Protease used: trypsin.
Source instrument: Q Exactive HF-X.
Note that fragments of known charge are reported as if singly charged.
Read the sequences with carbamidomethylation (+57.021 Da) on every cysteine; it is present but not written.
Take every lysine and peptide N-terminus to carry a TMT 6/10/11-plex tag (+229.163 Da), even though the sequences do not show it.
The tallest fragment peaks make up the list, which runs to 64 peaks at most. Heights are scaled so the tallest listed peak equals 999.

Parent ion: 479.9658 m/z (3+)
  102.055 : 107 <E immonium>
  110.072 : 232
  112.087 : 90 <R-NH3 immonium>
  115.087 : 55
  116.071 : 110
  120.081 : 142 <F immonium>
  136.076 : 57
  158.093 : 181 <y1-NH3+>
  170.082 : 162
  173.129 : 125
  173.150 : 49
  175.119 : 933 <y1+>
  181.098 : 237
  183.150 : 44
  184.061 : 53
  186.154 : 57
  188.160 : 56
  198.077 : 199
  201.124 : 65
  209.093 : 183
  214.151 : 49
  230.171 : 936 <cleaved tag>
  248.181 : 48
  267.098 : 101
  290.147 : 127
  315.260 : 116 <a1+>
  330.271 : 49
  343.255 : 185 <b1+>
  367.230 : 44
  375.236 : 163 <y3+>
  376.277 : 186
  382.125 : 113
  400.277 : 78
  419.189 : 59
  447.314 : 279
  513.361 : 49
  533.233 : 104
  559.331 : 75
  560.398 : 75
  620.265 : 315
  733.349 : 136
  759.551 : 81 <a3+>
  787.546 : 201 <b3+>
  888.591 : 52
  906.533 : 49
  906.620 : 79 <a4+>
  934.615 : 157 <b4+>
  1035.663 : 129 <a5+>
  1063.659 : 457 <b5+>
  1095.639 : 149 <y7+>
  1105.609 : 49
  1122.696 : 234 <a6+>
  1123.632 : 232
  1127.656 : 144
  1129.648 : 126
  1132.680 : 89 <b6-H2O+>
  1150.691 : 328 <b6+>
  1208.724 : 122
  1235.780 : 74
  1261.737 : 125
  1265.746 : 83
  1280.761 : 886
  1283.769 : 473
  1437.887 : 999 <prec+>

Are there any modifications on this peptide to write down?
None.

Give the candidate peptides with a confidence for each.
LSKFESIR (secure)

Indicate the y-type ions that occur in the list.
y1, y3 and y7.

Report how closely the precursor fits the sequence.
m/z (calc) = 479.9658; error = -0.1 ppm.